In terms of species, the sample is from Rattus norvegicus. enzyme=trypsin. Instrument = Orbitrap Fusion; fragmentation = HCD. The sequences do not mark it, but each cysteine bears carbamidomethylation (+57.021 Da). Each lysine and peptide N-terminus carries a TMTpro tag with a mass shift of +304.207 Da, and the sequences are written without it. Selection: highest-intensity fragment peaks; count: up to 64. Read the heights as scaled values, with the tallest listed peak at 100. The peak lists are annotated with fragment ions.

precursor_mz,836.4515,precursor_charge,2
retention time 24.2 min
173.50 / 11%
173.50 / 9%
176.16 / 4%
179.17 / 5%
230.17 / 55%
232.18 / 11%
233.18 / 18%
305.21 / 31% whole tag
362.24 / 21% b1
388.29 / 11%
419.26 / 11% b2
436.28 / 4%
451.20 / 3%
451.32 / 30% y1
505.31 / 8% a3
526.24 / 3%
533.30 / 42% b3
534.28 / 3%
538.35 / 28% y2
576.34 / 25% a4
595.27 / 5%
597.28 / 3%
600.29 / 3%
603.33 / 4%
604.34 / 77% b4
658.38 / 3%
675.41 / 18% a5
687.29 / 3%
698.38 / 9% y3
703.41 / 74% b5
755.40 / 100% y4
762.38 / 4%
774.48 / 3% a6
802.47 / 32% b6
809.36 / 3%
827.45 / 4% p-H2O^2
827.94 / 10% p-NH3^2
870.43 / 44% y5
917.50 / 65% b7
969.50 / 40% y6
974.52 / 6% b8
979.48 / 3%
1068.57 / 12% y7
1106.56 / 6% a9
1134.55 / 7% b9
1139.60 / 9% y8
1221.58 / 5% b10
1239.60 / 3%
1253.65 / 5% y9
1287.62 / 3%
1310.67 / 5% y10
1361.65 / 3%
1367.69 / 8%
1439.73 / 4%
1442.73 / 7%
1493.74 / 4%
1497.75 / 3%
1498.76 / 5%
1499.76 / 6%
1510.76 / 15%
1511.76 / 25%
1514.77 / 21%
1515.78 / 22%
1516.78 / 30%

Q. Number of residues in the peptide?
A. Residue count: 11.

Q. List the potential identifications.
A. GGNAVVDGCSK, 99%